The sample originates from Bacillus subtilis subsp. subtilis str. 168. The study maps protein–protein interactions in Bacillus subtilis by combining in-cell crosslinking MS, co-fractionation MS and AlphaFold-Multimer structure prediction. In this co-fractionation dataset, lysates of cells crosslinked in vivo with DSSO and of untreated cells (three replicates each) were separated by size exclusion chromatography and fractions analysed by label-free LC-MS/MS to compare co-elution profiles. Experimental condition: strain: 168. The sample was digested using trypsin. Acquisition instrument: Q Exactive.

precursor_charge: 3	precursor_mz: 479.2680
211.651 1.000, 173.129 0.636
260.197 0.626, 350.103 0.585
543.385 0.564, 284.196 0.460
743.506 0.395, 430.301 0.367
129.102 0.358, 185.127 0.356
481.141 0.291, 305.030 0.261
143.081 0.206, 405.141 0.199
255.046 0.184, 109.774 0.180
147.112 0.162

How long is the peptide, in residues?
It has 13 residues.

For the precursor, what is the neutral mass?
That works out to 1434.782 Da: (m/z − 1.00728) × 3.

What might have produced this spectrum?
SM(ox)DMIVSILAVLK 0.85 or SMDM(ox)IVSILAVLK 0.15
Positional isomers that this scan does not fully resolve.

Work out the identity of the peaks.
- y1-H2O, 129.102
- y1, 147.112
- int LA, 185.127
- y2, 260.197
- int LAV, 284.196
- b3, 350.103
- y4, 430.301
- b4, 481.141
- y5, 543.385
- y7, 743.506

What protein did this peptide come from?
Surfactin synthase subunit 1 (srfAA, P27206), residues 1565 to 1577.